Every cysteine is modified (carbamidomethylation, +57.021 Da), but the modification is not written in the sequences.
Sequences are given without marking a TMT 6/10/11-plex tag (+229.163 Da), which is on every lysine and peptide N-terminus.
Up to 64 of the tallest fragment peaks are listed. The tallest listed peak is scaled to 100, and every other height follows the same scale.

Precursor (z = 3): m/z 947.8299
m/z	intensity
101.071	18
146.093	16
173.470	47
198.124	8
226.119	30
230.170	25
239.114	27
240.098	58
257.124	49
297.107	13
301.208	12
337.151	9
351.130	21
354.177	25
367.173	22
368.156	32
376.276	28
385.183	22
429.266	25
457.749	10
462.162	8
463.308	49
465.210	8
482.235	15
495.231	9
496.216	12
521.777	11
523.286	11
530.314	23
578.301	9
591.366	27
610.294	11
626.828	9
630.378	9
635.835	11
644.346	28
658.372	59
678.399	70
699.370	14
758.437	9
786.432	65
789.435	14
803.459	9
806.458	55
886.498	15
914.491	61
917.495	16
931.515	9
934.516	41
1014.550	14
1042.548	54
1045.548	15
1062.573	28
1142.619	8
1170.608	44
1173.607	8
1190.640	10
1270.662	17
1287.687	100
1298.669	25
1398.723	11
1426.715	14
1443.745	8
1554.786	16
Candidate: AQTQQQQQQQQPQQQQSQSK (0.99)
Elemental formula: C110[13C]8H195N37[15N]2O42
Mass error: +5.2 ppm
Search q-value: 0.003
Source protein: Uncharacterized protein (CTHT_0035080, G0S6P1)
Protein positions: 16-35
Precursor neutral mass: 2840.468 Da
Peptide ends: one end was not made by the enzyme
Order not fixed by the main ion series: none
Ion assignments:
- 101.071: immonium Q
- 198.124: int QP-CO
- 226.119: int QP
- 230.170: intact tag
- 257.124: int QQ
- 301.208: b1
- 354.177: int QQP
- 376.276: y1
- 385.183: int QQQ
- 429.266: b2
- 463.308: y2
- 482.235: int QQQP
- 530.314: b3
- 591.366: y3
- 610.294: int PQQQQ
- 630.378: a4
- 635.835: y9-NH3^2+
- 644.346: y9^2+
- 658.372: b4
- 678.399: y4
- 699.370: y10-H2O^2+
- 758.437: a5
- 786.432: b5
- 789.435: y5-NH3
- 806.458: y5
- 886.498: a6
- 914.491: b6
- 917.495: y6-NH3
- 934.516: y6
- 1014.550: a7
- 1042.548: b7
- 1045.548: y7-NH3
- 1062.573: y7
- 1142.619: a8
- 1170.608: b8
- 1173.607: y8-NH3
- 1190.640: y8
- 1270.662: y9-NH3
- 1287.687: y9
- 1298.669: b9
- 1398.723: y10-NH3
- 1426.715: b10
- 1554.786: b11

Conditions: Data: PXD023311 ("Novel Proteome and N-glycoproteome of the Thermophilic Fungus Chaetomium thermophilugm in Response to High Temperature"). The origin of the sample is Thermochaetoides thermophila. The sample: strain: CGMCC 3.17990; material: mycelium; medium: CCM medium; time: 3 days growth; temperature: 30, 50 and 55 °C mixed in one TMT set; fraction: 3. The digestion used trypsin. The measurements used Q Exactive Plus as the mass spectrometer and HCD for fragmentation.